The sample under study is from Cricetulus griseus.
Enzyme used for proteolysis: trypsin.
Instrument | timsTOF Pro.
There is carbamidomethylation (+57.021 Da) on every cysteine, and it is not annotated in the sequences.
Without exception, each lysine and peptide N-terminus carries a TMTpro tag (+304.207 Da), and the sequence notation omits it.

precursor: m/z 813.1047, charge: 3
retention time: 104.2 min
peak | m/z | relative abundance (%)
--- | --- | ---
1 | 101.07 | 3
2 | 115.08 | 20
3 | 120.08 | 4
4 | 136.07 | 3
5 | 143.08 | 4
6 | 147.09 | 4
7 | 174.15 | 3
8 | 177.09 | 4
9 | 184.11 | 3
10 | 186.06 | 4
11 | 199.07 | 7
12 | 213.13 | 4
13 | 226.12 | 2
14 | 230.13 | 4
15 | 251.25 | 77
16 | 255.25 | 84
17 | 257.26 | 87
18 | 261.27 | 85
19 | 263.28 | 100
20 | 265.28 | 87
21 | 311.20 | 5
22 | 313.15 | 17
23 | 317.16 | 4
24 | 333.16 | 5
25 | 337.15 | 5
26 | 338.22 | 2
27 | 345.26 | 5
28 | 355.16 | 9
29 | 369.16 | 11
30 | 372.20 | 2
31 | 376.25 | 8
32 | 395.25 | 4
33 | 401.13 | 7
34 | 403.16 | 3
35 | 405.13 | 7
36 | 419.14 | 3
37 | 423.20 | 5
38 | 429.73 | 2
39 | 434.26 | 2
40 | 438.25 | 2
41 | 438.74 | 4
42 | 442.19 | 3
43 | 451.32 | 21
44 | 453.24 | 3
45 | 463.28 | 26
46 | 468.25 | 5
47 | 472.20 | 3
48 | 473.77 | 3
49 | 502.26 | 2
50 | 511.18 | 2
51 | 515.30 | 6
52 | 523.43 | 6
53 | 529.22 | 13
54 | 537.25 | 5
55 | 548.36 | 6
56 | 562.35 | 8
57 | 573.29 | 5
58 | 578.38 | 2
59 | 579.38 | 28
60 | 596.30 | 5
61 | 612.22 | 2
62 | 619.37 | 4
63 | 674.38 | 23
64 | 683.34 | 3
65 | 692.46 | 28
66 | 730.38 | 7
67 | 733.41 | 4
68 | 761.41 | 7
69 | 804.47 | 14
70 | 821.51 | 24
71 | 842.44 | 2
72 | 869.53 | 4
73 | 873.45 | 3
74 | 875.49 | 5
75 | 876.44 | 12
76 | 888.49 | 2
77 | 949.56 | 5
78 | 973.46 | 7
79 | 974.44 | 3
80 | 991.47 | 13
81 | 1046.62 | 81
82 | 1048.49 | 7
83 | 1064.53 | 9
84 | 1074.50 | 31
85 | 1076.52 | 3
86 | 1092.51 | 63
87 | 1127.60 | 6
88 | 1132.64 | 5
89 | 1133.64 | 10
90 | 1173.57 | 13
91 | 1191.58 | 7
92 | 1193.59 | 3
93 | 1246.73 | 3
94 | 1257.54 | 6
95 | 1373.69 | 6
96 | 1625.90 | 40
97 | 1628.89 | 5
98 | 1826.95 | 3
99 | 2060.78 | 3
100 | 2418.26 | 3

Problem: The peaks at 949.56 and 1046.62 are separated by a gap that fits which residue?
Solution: The observed gap, 97.06, agrees with the residue mass of proline (P), 97.05.

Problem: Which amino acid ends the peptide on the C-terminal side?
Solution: Lysine, K.

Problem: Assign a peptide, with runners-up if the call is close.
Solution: ASPNSDDTVLSPQELQK
Assignment confidence: 0.99

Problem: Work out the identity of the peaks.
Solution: 101.07 imm(Q), 313.15 int SPQ, 338.22 y3-NH3 2+, 376.25 b1, 419.14 int SDDT, 442.19 int SPQE, 451.32 y1, 463.28 b2, 515.30 y6-NH3 2+, 562.35 y2-NH3, 579.38 y2, 674.38 b4, 692.46 y3, 733.41 a5, 761.41 b5, 804.47 y4-NH3, 821.51 y4, 876.44 b6, 949.56 y5, 973.46 b7-H2O, 974.44 b7-NH3, 991.47 b7, 1046.62 y6, 1074.50 b8-H2O, 1092.51 b8, 1133.64 y7, 1173.57 b9-H2O, 1191.58 b9, 1246.73 y8, 1373.69 b11-H2O

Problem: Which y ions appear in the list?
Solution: y1, y2, y3, y4, y5, y6, y7 and y8.